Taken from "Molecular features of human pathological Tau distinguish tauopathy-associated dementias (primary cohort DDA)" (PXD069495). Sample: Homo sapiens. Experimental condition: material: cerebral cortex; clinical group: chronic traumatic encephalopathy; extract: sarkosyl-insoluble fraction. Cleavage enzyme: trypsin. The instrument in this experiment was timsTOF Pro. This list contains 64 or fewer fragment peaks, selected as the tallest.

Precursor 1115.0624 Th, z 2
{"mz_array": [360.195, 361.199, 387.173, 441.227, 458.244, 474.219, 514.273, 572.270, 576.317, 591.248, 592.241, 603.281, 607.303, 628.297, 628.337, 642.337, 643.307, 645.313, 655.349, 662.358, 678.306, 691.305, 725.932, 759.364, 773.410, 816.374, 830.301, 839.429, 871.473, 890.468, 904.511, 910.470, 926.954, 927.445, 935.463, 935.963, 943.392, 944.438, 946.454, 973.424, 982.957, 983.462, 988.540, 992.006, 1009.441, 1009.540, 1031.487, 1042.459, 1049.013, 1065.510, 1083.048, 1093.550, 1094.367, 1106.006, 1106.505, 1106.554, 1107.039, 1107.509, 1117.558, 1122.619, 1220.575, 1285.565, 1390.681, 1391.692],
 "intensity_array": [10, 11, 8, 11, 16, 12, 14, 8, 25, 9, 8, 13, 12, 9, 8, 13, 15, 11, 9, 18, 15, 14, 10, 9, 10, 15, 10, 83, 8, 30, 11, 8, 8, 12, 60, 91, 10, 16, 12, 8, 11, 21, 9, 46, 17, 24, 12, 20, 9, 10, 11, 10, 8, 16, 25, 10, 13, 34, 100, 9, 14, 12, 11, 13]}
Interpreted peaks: y4 = 572.270, y5 +A = 643.307, y7 +PV = 839.429, y9 +GL = 1009.540, y10 +L = 1122.619, y16 2+ = 935.463, y17 2+ +L = 992.006, y18 2+ +M(+15.99) = 1065.510, b3 +VM(+15.99)L = 360.195, b5 +PG = 514.273, b6 +Q = 642.337, b7 +C(+71.04) = 816.374, b8 +Q = 944.438, b9 +Y = 1107.509, b10 +L = 1220.575, b12 +GL = 1390.681, y16-NH3 2+ = 926.954, prec-NH3 2+ = 1106.554, y16 2+ isotope = 935.963, b12 isotope = 1391.692
Proposed sequence: VM(+15.99)LPGQC(+71.04)QYLGLPVADYFK (0.99)
Modifications: oxidation on M2 and propionamide on C7; Molecular formula: C103H157N23O28S2; From protein: ERI1 exoribonuclease 3 (ERI3, O43414); Location: 252-270; Stretches of unproven order: P4-G5, G11-L12, P13-V14, D16-K19